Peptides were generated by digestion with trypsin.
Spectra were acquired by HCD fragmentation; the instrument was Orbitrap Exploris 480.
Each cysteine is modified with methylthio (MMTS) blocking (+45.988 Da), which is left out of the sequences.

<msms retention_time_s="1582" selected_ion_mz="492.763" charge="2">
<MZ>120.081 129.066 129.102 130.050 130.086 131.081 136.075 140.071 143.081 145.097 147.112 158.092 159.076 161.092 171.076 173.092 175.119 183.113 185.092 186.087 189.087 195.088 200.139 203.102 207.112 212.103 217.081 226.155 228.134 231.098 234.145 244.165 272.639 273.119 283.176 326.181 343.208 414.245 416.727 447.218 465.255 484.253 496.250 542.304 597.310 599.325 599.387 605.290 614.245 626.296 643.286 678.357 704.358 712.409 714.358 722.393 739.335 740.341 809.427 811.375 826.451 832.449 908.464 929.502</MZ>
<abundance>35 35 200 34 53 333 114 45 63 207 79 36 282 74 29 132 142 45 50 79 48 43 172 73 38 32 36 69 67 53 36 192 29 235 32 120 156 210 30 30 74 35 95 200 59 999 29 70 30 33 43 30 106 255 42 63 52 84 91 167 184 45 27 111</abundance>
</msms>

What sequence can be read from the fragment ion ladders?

The neutral mass is 983.511 Da for the 2+ precursor at m/z 492.763.

Start at 19.018 (water plus a proton) and follow the y series from the C-terminus:
y1 175.119: +156.101 = R
y3 343.208: +168.089 = maybe A + P; order not shown
y4 414.245: +71.037 = A
y5 542.304: +128.059 = Q
y6 599.325: +57.021 = G
y7 712.409: +113.084 = L/I
y8 826.451: +114.042 = N
Remaining mass between the last y ion and MH+: 158.07 = maybe A + S, or G + T; order not shown

b series (read from the N-terminus; start 1.007, a proton):
b2 159.076: +158.069 = maybe A + S, or G + T; order not shown
b3 273.119: +114.043 = N

So far the sequence reads [158.069 Da]NLGQA[168.089 Da]R, with masses in place of the unread parts. Read L as L or I.

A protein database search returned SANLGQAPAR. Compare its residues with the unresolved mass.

158.069 = SA (calculated 158.069)
168.089 = PA (calculated 168.090)
The peptide's calculated mass is 983.515 Da.

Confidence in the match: 0.99
Interpreted peaks: {"a2": 131.081, "y1-NH3": 158.092, "b2": 159.076, "y1": 175.119, "internal AN": 186.087, "internal NL-CO": 200.139, "internal NL": 228.134, "b3": 273.119, "y3-NH3": 326.181, "y3": 343.208, "y4": 414.245, "prec-NH3++": 484.253, "y5": 542.304, "y6": 599.325, "y7": 712.409, "y8-NH3": 809.427, "y8": 826.451}